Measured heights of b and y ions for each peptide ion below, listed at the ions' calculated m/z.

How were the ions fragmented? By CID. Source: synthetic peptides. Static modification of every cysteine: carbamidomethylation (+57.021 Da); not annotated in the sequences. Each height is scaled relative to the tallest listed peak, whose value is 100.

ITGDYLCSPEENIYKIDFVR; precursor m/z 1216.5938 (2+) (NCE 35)
387.187  1 "b4" / 421.256  24 "y3" / 536.283  22 "y4"
550.251  8 "b5" / 648.851  1 "y10 2+" / 649.367  20 "y5"
663.335  4 "b6" / 713.372  1 "y11 2+" / 761.899  6 "y12 2+"
777.462  25 "y6" / 805.415  5 "y13 2+" / 823.365  3 "b7"
885.430  17 "y14 2+" / 892.414  5 "b15 2+" / 910.398  4 "b8"
940.525  42 "y7" / 941.972  29 "y15 2+" / 948.956  1 "b16 2+"
1006.469  1 "b17 2+" / 1007.450  1 "b9" / 1023.504  89 "y16 2+"
1053.609  12 "y8" / 1080.004  1 "b18 2+" / 1109.528  27 "y18 2+"
1129.538  1 "b19 2+" / 1136.493  2 "b10" / 1167.652  29 "y9"
1265.535  3 "b11" / 1296.695  20 "y10" / 1379.578  3 "b12"
1425.737  6 "y11" / 1492.662  6 "b13" / 1522.790  100 "y12"
1609.822  56 "y13" / 1655.726  2 "b14" / 1769.853  29 "y14"
1783.821  2 "b15" / 1882.937  6 "y15" / 1896.905  8 "b16"

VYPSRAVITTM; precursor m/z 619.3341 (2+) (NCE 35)
251.106  8 "y2" / 263.139  13 "b2" / 302.166  1 "b5 2+"
352.154  12 "y3" / 360.192  2 "b3" / 387.219  2 "b7 2+"
396.226  4 "y7 2+" / 447.224  3 "b4" / 465.238  19 "y4"
488.268  100 "y9 2+" / 494.285  2 "b9 2+" / 544.809  16 "b10 2+"
564.306  7 "y5" / 569.800  9 "y10 2+" / 603.325  11 "b5"
635.343  3 "y6" / 674.362  4 "b6" / 773.430  20 "b7"
791.444  2 "y7" / 886.515  35 "b8" / 975.529  27 "y9"
987.562  10 "b9" / 1088.610  2 "b10"

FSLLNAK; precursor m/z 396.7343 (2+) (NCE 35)
147.113  1 "y1" / 218.150  2 "y2" / 235.108  39 "b2"
279.684  3 "y5 2+" / 323.200  1 "y6 2+" / 332.193  8 "y3"
348.192  3 "b3" / 445.277  29 "y4" / 461.276  2 "b4"
558.361  100 "y5" / 575.319  1 "b5" / 645.393  29 "y6"
646.356  6 "b6"

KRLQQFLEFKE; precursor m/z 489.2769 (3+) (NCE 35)
138.581  1 "y2 2+" / 143.105  1 "b2 2+" / 148.060  10 "y1"
199.647  1 "b3 2+" / 212.116  1 "y3 2+" / 263.677  7 "b4 2+"
276.155  26 "y2" / 276.637  26 "y4 2+" / 285.203  2 "b2"
327.706  3 "b5 2+" / 333.179  2 "y5 2+" / 398.287  4 "b3"
406.713  4 "y6 2+" / 423.224  35 "y3" / 457.782  12 "b7 2+"
522.303  34 "b8 2+" / 526.346  10 "b4" / 552.266  30 "y4"
595.838  28 "b9 2+" / 654.405  7 "b5" / 659.885  100 "b10 2+"
665.350  39 "y5" / 669.364  13 "y10 2+" / 801.473  4 "b6"
812.419  15 "y6" / 914.557  3 "b7" / 940.477  1 "y7"
1043.600  5 "b8" / 1068.536  1 "y8" / 1181.620  1 "y9"
1190.668  4 "b9"

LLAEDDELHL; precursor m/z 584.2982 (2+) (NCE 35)
227.175  24 "b2" / 269.161  4 "y2" / 298.213  6 "b3"
371.174  2 "y6 2+" / 382.245  9 "y3" / 427.255  11 "b4"
435.696  3 "y7 2+" / 471.214  18 "y8 2+" / 511.287  8 "y4"
518.751  100 "b9 2+" / 527.756  26 "y9 2+" / 542.282  5 "b5"
626.314  8 "y5" / 657.309  2 "b6" / 741.341  19 "y6"
786.352  2 "b7" / 870.384  21 "y7" / 899.436  2 "b8"
941.421  100 "y8" / 1036.495  3 "b9" / 1054.505  3 "y9"

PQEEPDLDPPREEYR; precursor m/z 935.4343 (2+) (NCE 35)
338.182  2 "y2" / 355.161  2 "b3" / 467.225  2 "y3"
473.741  4 "y7 2+" / 484.204  10 "b4" / 581.257  1 "b5"
587.796  1 "y9 2+" / 596.267  2 "y4" / 645.310  1 "y10 2+"
693.836  3 "y11 2+" / 696.284  6 "b6" / 702.326  1 "b12 2+"
752.369  2 "y5" / 758.357  2 "y12 2+" / 766.847  1 "b13 2+"
809.368  2 "b7" / 822.879  1 "y13 2+" / 848.378  1 "b14 2+"
849.421  1 "y6" / 924.395  86 "b8" / 946.474  100 "y7"
1021.447  1 "b9" / 1061.501  1 "y8" / 1118.500  1 "b10"
1174.585  4 "y9" / 1274.601  1 "b11" / 1289.612  1 "y10"
1386.665  1 "y11" / 1403.644  1 "b12" / 1532.686  3 "b13"
1695.750  1 "b14"

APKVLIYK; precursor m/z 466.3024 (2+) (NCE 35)
147.113  4 "y1" / 169.097  5 "b2" / 255.176  1 "b5 2+"
297.192  4 "b3" / 310.176  14 "y2" / 382.257  61 "y6 2+"
393.250  1 "b7 2+" / 396.261  7 "b4" / 423.260  7 "y3"
430.784  100 "y7 2+" / 509.345  5 "b5" / 536.344  16 "y4"
622.429  18 "b6" / 635.413  33 "y5" / 763.508  28 "y6"
785.492  18 "b7" / 860.560  3 "y7"

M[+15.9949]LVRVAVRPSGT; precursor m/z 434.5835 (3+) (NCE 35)
120.066  1 "y1" / 177.087  1 "y2" / 258.652  13 "b4 2+"
261.127  15 "b2" / 264.119  1 "y3" / 308.186  46 "b5 2+"
308.674  46 "y6 2+" / 343.705  61 "b6 2+" / 344.193  25 "y7 2+"
360.195  7 "b3" / 361.172  14 "y4" / 471.289  21 "b8 2+"
471.778  39 "y9 2+" / 516.296  8 "b4" / 517.273  21 "y5"
519.816  1 "b9 2+" / 521.312  100 "y10 2+" / 563.332  10 "b10 2+"
577.854  38 "y11 2+" / 591.842  49 "b11 2+" / 615.365  13 "b5"
616.341  81 "y6" / 686.402  9 "b6" / 687.378  14 "y7"
785.470  1 "b7" / 786.447  2 "y8"

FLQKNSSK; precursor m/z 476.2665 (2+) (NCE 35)
147.113  4 "y1" / 218.114  1 "y4 2+" / 234.145  10 "y2"
259.160  1 "b4 2+" / 261.160  23 "b2" / 282.161  1 "y5 2+"
316.182  1 "b5 2+" / 321.177  6 "y3" / 346.190  11 "y6 2+"
389.218  9 "b3" / 402.732  37 "y7 2+" / 403.214  37 "b7 2+"
435.220  24 "y4" / 517.313  3 "b4" / 563.315  46 "y5"
631.356  3 "b5" / 691.373  100 "y6" / 718.388  5 "b6"
804.457  8 "y7" / 805.420  13 "b7"

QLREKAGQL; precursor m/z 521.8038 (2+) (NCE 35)
242.150  17 "b2" / 260.160  6 "y2" / 264.150  1 "b4 2+"
317.182  3 "y3" / 323.182  9 "y6 2+" / 328.198  1 "b5 2+"
363.716  1 "b6 2+" / 388.219  3 "y4" / 392.227  6 "b7 2+"
398.251  10 "b3" / 401.233  6 "y7 2+" / 456.257  100 "b8 2+"
457.775  15 "y8 2+" / 516.314  3 "y5" / 527.294  11 "b4"
645.357  4 "y6" / 655.389  17 "b5" / 726.426  15 "b6"
783.447  14 "b7" / 801.458  5 "y7" / 911.506  1 "b8"
914.542  1 "y8"